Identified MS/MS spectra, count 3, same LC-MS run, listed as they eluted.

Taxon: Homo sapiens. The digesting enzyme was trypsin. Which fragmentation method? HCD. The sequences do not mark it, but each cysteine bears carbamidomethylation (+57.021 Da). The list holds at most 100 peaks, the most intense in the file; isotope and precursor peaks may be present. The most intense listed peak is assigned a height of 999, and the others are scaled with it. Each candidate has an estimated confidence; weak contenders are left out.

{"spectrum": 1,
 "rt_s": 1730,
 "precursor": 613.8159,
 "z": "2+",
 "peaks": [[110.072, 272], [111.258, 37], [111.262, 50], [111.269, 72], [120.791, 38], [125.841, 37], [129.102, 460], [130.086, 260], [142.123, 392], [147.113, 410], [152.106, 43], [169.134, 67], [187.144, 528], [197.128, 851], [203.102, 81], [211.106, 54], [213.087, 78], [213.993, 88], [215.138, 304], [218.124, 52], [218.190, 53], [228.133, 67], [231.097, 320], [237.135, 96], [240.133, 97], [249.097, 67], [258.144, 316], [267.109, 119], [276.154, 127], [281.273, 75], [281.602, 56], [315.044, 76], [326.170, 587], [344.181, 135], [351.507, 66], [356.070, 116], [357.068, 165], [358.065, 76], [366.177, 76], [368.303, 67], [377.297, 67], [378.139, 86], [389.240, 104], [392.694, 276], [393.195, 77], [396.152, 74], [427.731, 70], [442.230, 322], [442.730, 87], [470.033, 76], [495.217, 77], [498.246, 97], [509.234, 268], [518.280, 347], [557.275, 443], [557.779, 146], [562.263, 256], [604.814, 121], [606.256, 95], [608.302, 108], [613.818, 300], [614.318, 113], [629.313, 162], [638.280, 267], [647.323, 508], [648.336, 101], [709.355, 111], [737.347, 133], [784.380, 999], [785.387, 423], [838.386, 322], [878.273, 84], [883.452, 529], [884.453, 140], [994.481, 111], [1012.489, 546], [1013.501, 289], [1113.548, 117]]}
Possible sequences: {"LTEVHEELQ(deam)K": "confident"}
Mods: deamidation on Q9
Source protein: Protein Hook homolog 1 (HOOK1, Q9UJC3)
Species: Homo sapiens
Fragment annotation: 784.380 y_6 | 197.128 b_2-H2O | 326.170 b_3-H2O | 1012.489 y_8 | 883.452 y_7 | 187.144 a_2 | 647.323 y_5 | 129.102 y_1-H2O | 557.275 y_9²⁺ | 785.387 y_6 isotope | 147.113 y_1 | 518.280 y_4 | 442.230 y_7²⁺ | 838.386 b_7 | 231.097 TE internal | 258.144 y_2-H2O | 215.138 b_2 | 613.818 p²⁺ | 1013.501 y_8 isotope | 392.694 y_6²⁺ | 110.072 imm(H) | 509.234 HEEL internal | 130.086 y_1-NH3 | 629.313 y_5-H2O | 557.779 y_9²⁺ isotope | 884.453 y_7 isotope | 344.181 b_3 | 276.154 y_2 | 604.814 p-H2O²⁺ | 267.109 HE internal | 1113.548 y_9 | 614.318 p²⁺ isotope | 994.481 y_8-H2O | 709.355 b_6 | 389.240 y_3 | 237.135 VH internal | 442.730 y_7²⁺ isotope | 378.139 HEE-H2O internal | 203.102 TE-CO internal | 213.087 TE-H2O internal | 495.217 EVHE internal | 393.195 y_6²⁺ isotope | 366.177 EVH internal | 396.152 HEE internal | 249.097 HE-H2O internal

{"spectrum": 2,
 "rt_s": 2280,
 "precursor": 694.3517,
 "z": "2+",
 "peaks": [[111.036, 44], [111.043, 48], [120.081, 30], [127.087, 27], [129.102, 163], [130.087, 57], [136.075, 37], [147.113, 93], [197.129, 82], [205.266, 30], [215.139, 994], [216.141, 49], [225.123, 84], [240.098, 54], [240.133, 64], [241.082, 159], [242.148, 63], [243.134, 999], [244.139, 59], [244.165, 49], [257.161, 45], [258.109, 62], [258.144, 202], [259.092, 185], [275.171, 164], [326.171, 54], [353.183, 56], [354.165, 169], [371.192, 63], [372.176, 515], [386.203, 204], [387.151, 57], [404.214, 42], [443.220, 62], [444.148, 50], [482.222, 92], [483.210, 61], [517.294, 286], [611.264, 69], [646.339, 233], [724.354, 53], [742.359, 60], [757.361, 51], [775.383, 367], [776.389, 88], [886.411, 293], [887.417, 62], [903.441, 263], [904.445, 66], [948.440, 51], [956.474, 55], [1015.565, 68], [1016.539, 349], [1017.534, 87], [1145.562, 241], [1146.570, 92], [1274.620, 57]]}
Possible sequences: {"IEELQEQ(deam)LEQK": "confident"}
Mods: deamidation on Q7
Source protein: Protein Hook homolog 1 (HOOK1, Q9UJC3)
Species: Homo sapiens
Fragment annotation: 243.134 b_2 | 215.139 a_2 | 372.176 b_3 | 775.383 y_6 | 886.411 y_7-NH3 | 517.294 y_4 | 903.441 y_7 | 1145.562 y_9 | 646.339 y_5 | 386.203 y_3-H2O | 258.144 y_2-NH3 | 259.092 EE internal | 354.165 b_3-H2O | 275.171 y_2 | 129.102 y_1-H2O | 241.082 EE-H2O internal | 147.113 y_1 | 1146.570 y_9 isotope | 776.389 y_6 isotope | 225.123 b_2-H2O | 904.445 y_7 isotope | 371.192 ELQ internal | 242.148 LQ internal | 258.109 QE internal | 887.417 y_7-NH3 isotope | 443.220 y_7-H2O²⁺ | 742.359 b_6 | 244.139 b_2 isotope | 130.087 y_1-NH3 | 1274.620 y_10 | 387.151 QEQ(deam) internal | 353.183 ELQ-H2O internal | 240.098 QE-H2O internal | 724.354 b_6-H2O | 216.141 a_2 isotope | 257.161 y_2-H2O | 404.214 y_3

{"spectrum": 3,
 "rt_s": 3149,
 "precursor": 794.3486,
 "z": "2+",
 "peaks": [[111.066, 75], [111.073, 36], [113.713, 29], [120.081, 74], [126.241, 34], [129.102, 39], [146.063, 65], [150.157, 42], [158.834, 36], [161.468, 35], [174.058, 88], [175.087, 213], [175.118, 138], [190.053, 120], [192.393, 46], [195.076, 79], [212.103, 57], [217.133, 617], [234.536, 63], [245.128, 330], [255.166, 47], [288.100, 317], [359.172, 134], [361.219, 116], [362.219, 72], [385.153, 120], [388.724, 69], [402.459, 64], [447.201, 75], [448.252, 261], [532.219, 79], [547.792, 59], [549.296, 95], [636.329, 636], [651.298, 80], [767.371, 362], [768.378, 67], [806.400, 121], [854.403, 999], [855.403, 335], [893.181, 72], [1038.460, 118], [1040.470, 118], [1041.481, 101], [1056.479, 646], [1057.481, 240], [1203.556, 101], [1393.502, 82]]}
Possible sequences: {"(ac)-MNPFW(ox)SMSTSSVR": "confident"}
Mods: acetylation on the N-terminus and oxidation on W5
Source protein: AKT-interacting protein (AKTIP, Q9H8T0)
Species: Homo sapiens
Fragment annotation: 854.403 y_8 | 1056.479 y_9 | 636.329 y_6 | 217.133 PF-CO internal | 767.371 y_7 | 855.403 y_8 isotope | 245.128 PF internal | 288.100 b_2 | 448.252 y_4 | 1057.481 y_9 isotope | 175.118 y_1 | 359.172 NPF internal | 385.153 b_3 | 1038.460 y_9-H2O | 361.219 y_3 | 1203.556 y_10 | 549.296 y_5 | 174.058 b_1 | 532.219 b_4 | 447.201 PFW(ox) internal | 120.081 imm(F) | 768.378 y_7 isotope | 146.063 a_1 | 212.103 NP internal